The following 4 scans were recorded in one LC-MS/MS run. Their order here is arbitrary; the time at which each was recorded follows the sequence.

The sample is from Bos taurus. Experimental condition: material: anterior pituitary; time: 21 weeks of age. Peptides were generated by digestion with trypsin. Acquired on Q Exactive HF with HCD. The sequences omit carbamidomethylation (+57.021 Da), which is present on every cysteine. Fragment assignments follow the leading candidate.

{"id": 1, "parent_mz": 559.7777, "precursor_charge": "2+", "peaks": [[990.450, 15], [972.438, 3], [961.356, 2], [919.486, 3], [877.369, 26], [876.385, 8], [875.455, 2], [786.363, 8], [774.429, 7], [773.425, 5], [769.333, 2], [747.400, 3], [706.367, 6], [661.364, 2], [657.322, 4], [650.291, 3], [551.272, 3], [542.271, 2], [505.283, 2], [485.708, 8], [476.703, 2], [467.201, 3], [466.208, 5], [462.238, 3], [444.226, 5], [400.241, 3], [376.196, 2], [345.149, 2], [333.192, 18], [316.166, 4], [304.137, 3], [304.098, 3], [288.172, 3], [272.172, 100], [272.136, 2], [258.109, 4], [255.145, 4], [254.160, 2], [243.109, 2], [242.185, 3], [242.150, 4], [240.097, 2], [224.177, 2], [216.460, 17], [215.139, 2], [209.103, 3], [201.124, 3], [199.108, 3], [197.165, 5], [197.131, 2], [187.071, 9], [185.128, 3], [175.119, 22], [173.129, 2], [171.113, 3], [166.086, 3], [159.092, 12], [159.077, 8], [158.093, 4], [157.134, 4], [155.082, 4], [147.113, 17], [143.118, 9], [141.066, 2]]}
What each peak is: y_1 +K at 147.113, y_2 +W at 333.192, y_3 +E at 462.238, y_7 at 877.369, y_8 +L at 990.450, b_2 +KL at 242.185, b_6 at 657.322, b_7 +E at 786.363, b_8 +W at 972.438, y_2-17 at 316.166, y_3-18 at 444.226, b_2-18 at 224.177, b_7-17 at 769.333, imm W at 159.092
Sequence: KLGNEDEWK (prob. 99%)
Recorded at 17.0 min

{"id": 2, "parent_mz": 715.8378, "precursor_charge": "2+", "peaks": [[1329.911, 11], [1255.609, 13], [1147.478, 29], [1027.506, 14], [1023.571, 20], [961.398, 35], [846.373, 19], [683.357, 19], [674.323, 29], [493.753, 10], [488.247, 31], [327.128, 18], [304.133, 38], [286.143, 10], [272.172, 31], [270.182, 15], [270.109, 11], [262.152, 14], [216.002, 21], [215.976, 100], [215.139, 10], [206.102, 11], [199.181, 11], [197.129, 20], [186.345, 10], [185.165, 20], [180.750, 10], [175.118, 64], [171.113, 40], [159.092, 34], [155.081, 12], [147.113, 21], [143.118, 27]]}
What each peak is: y_1 +R at 175.118, y_2 +S at 262.152, y_4 +PE at 488.247, y_5 +W at 674.323, y_7 +GD at 846.373, y_8 +D at 961.398, y_9 +W at 1147.478, b_2 +LG at 171.113, a_2 at 143.118, imm W at 159.092
Sequence: LGIWDGDWPESR (prob. 99%)
Recorded at 75.4 min

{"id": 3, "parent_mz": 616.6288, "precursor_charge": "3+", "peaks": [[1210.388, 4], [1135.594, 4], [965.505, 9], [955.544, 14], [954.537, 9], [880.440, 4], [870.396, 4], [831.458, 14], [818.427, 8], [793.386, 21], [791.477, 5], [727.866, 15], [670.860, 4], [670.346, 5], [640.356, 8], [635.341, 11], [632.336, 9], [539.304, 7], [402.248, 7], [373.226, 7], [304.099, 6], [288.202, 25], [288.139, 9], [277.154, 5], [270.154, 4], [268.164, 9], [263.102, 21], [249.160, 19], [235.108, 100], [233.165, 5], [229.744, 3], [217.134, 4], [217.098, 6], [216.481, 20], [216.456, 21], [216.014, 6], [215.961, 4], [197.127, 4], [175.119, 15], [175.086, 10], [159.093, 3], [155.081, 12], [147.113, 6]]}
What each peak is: y_1 +R at 175.119, y_3 +QV at 402.248, y_4 +H at 539.304, y_4(2+) at 270.154, y_5 +T at 640.356, y_11(2+) at 670.346, y_12(2+) +D at 727.866, y_13(2+) +M at 793.386, b_2 +DF at 263.102, y_9-18 at 1135.594, a_2 at 235.108
Sequence: DFMDSVREEVTHQVR (prob. 99%)
Recorded at 67.6 min

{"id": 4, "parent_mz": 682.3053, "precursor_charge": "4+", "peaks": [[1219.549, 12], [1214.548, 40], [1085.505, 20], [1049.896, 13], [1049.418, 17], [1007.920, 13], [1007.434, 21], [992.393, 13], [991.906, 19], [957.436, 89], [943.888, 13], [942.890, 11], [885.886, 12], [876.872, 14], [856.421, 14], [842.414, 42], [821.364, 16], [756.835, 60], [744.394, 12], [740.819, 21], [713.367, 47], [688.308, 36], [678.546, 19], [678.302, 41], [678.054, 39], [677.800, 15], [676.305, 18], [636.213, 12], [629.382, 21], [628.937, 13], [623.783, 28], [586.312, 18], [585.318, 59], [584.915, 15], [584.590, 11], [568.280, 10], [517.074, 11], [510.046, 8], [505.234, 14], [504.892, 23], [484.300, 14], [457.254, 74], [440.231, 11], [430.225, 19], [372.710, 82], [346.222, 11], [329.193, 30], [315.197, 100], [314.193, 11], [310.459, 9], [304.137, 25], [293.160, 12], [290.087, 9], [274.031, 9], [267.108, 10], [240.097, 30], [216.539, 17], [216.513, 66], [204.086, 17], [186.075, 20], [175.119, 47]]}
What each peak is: y_1 +R at 175.119, y_5 at 629.382, y_5(2+) at 315.197, y_6(2+) +D at 372.710, y_7(2+) +D at 430.225, y_10(2+) +EEE at 623.783, y_11(2+) +E at 688.308, y_12(2+) +H at 756.835, y_12(3+) at 504.892, y_13(2+) +E at 821.364, y_15(2+) +DQ at 942.890, y_15(3+) at 628.937, y_16(2+) +E at 1007.434, b_3 +RTA at 329.193, b_4 +Q at 457.254, b_5 +Q at 585.318, b_5(2+) at 293.160, b_6 +Q at 713.367, b_7 +E at 842.414, b_8 +D at 957.436, b_9 +Q at 1085.505, b_10 +E at 1214.548, b_11(2+) +H at 676.305, b_12(2+) +E at 740.819, b_16(2+) at 991.906, b_17(2+) +D at 1049.418, y_2-17 at 314.193, y_4-17 at 484.300, y_14-17(2+) at 876.872, b_4-17 at 440.231, b_5-17 at 568.280, p-18(4+) at 677.800, p-17(4+) at 678.054, int(EH) at 267.108, p-17(4+) M+1 at 678.302
Sequence: RTAQQQEDQEHEEEEDDQAVRR (prob. 99%)
Recorded at 13.0 min